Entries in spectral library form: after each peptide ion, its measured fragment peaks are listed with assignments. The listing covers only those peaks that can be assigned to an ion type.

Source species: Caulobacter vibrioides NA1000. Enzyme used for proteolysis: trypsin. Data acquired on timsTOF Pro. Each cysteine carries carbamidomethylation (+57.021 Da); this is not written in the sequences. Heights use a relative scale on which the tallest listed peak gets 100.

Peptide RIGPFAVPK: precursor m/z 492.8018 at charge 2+
244.164: 24 [y2] | 321.689: 3 [b6++] | 327.217: 3 [b3] | 543.339: 3 [a5] |
571.337: 19 [b5] | 614.375: 25 [a6] | 642.372: 76 [b6] | 713.446: 100 [a7] |
741.441: 95 [b7] | 984.600: 43 [prec]
Certainty: good, 95%

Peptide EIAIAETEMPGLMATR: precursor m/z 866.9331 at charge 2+
347.202: 10 [y3] | 427.247: 31 [b4] | 480.283: 9 [b5-H2O] | 498.291: 14 [b5] |
627.335: 32 [b6] | 745.406: 100 [y7] | 839.430: 16 [b8-H2O] | 876.442: 33 [y8] |
1005.489: 12 [y9] | 1106.530: 19 [y10] | 1235.569: 43 [y11] | 1306.621: 43 [y12] |
1419.715: 23 [y13] | 1420.718: 31 [y13 isotope]
Certainty: firm, 99%

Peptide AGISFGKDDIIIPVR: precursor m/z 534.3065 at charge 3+
274.187: 3 [y2] | 329.180: 4 [b4] | 344.147: 8 [internal DDI] | 353.230: 5 [y3-H2O] |
354.215: 22 [y3-NH3] | 359.158: 4 [internal KDD] | 371.240: 100 [y3] | 416.178: 9 [internal GKDD] |
448.221: 4 [internal FGKD] | 457.230: 5 [internal DDII] | 472.241: 3 [internal KDDI] | 484.324: 84 [y4] |
597.408: 88 [y5] | 710.493: 18 [y6] | 776.393: 4 [b8] | 825.521: 14 [y7] |
891.422: 43 [b9] | 940.546: 30 [y8] | 976.515: 11 [a10] | 1004.508: 30 [b10] |
1068.644: 12 [y9] | 1117.586: 8 [b11] | 1125.663: 29 [y10] | 1272.735: 13 [y11] |
1341.758: 4 [y12-H2O] | 1359.763: 31 [y12] | 1472.851: 3 [y13] | 1529.869: 11 [y14]
Certainty: firm, 99%